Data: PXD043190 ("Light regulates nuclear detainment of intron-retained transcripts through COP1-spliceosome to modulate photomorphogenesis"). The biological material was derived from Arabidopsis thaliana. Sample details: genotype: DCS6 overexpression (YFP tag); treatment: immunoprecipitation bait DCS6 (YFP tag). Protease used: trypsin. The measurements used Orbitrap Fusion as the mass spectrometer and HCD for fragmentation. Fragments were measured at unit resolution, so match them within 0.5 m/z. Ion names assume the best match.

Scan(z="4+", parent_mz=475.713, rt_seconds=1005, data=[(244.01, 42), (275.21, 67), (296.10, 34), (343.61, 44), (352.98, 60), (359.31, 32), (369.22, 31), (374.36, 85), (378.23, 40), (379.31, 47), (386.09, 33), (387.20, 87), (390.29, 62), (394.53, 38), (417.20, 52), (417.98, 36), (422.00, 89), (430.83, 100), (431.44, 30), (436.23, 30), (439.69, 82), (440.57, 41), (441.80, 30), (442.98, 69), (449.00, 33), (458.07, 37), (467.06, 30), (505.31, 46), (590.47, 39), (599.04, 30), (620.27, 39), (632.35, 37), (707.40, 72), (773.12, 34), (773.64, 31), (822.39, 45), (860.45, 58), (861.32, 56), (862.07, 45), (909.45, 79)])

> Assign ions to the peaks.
{"275.21": "y2 +KK", "390.29": "y3 +D", "505.31": "y4 +D", "620.27": "y5 +D", "707.40": "y6 +S", "822.39": "y7 +D", "909.45": "y8 +S", "599.04": "y11(2+) +SSL", "439.69": "b9(2+)"}

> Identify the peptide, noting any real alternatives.
IHGHGDSSSLSDSDDDKK [99%]

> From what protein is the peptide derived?
Reticulon-like protein B4 (RTNLB4, Q9FFS0), residues 19 to 36; number of other genes with the same peptide: 1.

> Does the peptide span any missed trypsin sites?
The sequence shows 1: after K17.

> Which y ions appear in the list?
y2, y3, y4, y5, y6, y7, y8 and y11.

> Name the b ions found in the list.
b9.